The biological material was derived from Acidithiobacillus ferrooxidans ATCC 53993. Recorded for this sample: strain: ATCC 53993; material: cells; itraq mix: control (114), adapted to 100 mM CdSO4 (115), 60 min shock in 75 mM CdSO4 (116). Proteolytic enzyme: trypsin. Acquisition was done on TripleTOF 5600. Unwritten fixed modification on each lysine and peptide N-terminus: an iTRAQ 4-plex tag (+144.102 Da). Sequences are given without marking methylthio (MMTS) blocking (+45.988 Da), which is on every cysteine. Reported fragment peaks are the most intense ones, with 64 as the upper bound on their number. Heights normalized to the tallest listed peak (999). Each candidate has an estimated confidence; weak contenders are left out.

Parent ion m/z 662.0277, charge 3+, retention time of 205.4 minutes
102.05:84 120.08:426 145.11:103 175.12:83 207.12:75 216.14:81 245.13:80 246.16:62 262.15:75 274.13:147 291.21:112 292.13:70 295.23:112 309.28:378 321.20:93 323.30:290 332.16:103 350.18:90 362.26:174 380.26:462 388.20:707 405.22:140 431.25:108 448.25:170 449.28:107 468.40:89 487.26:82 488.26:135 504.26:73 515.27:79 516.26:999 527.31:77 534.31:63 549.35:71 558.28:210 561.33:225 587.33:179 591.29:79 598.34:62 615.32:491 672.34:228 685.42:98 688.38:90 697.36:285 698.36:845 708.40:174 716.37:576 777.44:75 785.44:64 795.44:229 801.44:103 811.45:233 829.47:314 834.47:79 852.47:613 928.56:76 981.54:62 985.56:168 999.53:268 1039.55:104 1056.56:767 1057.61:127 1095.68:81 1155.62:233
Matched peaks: [(175.12, "y1 +R"), (262.15, "y2 +S"), (448.25, "y4 +VS"), (561.33, "y5 +L"), (708.40, "y6 +F"), (795.44, "y7 +S"), (852.47, "y8 +G"), (999.53, "y9 +F"), (1056.56, "y10 +G"), (1155.62, "y11 +V"), (388.20, "b3 +AGD"), (516.26, "b4 +Q"), (615.32, "b5 +V"), (716.37, "b6 +T"), (829.47, "b7 +L"), (985.56, "b9 +VG"), (332.16, "y3-NH3"), (698.36, "b6-H2O"), (811.45, "b7-H2O"), (488.26, "a4"), (587.33, "a5"), (688.38, "a6"), (292.13, "int FGS"), (120.08, "imm F"), (145.11, "cleaved tag")]
Sequence: AGDQVTLVGFGSFLVSSR [secure, 99%]
Explained intensity: 63%
Bond coverage: 14 of 17
Protein: HU family DNA-binding protein (DN052_02410, A0A2W1K655)
Location: 38-55
Species: Acidithiobacillus ferrooxidans
Residues whose order the peaks leave open: A1-D3, V15-S16